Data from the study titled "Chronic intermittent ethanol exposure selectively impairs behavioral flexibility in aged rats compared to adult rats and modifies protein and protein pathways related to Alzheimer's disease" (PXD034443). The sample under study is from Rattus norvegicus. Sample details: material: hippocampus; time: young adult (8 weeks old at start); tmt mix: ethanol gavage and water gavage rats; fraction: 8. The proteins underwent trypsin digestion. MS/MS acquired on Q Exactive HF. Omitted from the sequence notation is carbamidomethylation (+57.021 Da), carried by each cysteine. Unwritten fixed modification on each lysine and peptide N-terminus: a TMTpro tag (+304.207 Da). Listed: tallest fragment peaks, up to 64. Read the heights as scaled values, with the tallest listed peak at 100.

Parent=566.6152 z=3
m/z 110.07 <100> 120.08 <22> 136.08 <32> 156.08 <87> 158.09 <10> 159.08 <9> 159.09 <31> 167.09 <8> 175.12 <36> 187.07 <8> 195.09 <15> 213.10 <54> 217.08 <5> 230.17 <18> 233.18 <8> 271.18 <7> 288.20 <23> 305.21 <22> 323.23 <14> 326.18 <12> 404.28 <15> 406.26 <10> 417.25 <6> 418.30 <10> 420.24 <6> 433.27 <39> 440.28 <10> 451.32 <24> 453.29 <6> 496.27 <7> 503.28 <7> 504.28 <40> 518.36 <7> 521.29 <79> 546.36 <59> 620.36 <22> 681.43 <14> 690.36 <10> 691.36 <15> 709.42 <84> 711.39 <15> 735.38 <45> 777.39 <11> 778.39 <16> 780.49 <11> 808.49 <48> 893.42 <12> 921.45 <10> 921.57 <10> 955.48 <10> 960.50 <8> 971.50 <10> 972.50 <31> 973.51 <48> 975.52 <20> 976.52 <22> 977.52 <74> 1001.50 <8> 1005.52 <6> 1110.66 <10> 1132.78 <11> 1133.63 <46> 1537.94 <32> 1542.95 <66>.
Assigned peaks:
y1-NH3	158.09
imm(W)	159.09
y1	175.12
y2-NH3	271.18
y2	288.20
cleaved tag	305.21
b1	406.26
y3	417.25
b2-H2O	503.28
y4	504.28
b2	521.29
b3	620.36
y5	690.36
b4	735.38
y6	777.39
b6	921.45
Best match: TDVDADSWSEIR, very high
Modifications: only the fixed ones
Elemental formula: C66[13C]7H113N17[15N]2O27
Calculated mass: 1696.8229 Da
Error: +0.5 ppm
Bonds covered: 10 of 11
Neutral mass: 1696.824 Da
Stretches of unproven order: A5-D6